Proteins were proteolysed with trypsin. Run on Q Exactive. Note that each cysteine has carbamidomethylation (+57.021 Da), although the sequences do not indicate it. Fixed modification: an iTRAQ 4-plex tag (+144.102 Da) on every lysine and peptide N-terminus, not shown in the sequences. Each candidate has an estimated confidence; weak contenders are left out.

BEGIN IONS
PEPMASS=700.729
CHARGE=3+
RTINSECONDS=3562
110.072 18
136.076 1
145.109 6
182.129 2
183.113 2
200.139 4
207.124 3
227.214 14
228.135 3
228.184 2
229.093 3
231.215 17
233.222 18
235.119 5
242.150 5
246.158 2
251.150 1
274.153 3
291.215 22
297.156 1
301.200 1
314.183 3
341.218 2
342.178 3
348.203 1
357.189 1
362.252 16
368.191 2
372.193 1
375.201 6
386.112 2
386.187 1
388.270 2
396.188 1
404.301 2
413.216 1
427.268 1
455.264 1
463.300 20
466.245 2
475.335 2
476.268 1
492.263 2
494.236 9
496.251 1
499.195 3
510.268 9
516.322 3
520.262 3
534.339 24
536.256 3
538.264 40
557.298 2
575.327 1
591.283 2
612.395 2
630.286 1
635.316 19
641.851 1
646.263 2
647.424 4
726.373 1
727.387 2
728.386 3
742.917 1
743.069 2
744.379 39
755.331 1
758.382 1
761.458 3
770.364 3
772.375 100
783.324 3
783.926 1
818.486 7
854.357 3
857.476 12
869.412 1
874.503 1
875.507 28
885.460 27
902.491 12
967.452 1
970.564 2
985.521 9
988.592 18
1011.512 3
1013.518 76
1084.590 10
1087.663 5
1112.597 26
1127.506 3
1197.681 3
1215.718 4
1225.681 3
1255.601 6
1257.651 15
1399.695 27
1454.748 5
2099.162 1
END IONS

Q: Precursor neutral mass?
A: 2099.165 Da, obtained as 3 × (m/z − 1.00728).

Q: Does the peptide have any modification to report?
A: The answer is no.

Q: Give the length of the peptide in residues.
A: Number of residues: 17.

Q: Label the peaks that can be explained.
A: {"y1+ +K": 291.215, "y2+ +A": 362.252, "y3+ +T": 463.300, "y4+ +A": 534.339, "y5+ +I": 647.424, "y6+ +N": 761.458, "y7+ +G": 818.486, "y8+ +G": 875.507, "y9+ +I": 988.592, "y10+ +V": 1087.663, "y11+ +Q": 1215.718, "b1+ +E": 274.153, "b2+ +T": 375.201, "b3+ +Y": 538.264, "b4+ +P": 635.316, "b5+ +H": 772.375, "b6+ +I": 885.460, "b7+ +Q": 1013.518, "b8+ +V": 1112.597, "b9+ +I": 1225.681, "b10++ +G": 641.851, "b12++ +GN": 727.387, "b13++ +I": 783.926, "y4-H2O+": 516.322, "b2-H2O+": 357.189, "a1+": 246.158, "a3+": 510.268, "a5+": 744.379, "a7+": 985.521, "a8+": 1084.590, "a9+": 1197.681, "internal-QV-CO": 200.139, "internal-PH-CO": 207.124, "internal-QV": 228.135, "internal-GGN": 229.093, "internal-PH": 235.119, "internal-IQ": 242.150, "internal-HI": 251.150, "internal-IQV": 341.218, "internal-IGGN": 342.178, "internal-PHI": 348.203, "internal-PHIQV": 575.327, "immonium H": 110.072, "immonium Y": 136.076, "tag ion": 145.109}

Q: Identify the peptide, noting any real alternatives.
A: ETYPHIQVIGGNIATAK (prob. 0.99)

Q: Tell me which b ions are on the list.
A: b1, b2, b3, b4, b5, b6, b7, b8, b9, b10, b12 and b13.

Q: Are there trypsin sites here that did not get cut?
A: No.